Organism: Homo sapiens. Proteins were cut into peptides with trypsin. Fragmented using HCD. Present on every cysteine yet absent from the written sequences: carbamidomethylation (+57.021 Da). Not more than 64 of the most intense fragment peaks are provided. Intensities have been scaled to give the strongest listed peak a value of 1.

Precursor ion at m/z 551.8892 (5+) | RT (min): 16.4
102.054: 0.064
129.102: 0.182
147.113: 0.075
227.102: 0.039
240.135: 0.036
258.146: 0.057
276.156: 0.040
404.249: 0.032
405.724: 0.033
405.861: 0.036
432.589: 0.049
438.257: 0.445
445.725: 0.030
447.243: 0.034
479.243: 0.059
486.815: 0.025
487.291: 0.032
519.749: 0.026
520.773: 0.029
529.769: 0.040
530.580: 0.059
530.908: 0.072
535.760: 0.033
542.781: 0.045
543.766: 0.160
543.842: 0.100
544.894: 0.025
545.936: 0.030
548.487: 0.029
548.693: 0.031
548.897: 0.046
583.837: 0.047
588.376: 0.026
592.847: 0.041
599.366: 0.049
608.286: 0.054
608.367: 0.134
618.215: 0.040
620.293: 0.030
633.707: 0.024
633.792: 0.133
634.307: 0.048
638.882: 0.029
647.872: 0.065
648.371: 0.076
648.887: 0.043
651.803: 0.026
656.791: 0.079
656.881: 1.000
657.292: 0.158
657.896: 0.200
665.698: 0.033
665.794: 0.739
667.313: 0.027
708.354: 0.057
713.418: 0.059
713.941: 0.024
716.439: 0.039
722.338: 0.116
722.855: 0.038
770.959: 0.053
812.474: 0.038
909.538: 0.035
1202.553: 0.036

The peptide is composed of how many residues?
23 residues.

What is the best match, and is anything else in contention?
KETKPEPM[+15.9949]EEDLPENKKQALKEK
Confidence: 99%
Alternative assignments: -

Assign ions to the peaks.
y1+ (147.113), y2+ (276.156), y3+ (404.249), y5+ (588.376), y6+ (716.439), y8++ (486.815), y9++ (543.842), y10++ (608.367), y11++ (656.881), y11+++ (438.257), y12++ (713.418), b2+ (258.146), b4+ (487.291), b7++ (405.724), b8++ (479.243), b9++ (543.766), b10++ (608.286), b10+++ (405.861), b11++ (665.794), b12++ (722.338), y1-H2O+ (129.102), y11-H2O++ (647.872), y11-NH3++ (648.371), b2-H2O+ (240.135), b11-H2O++ (656.791), b11-NH3++ (657.292), precursor-NH3^5 (548.487), int. PE (227.102), int. PM[+15.9949]EED (618.215), Imm-E (102.054)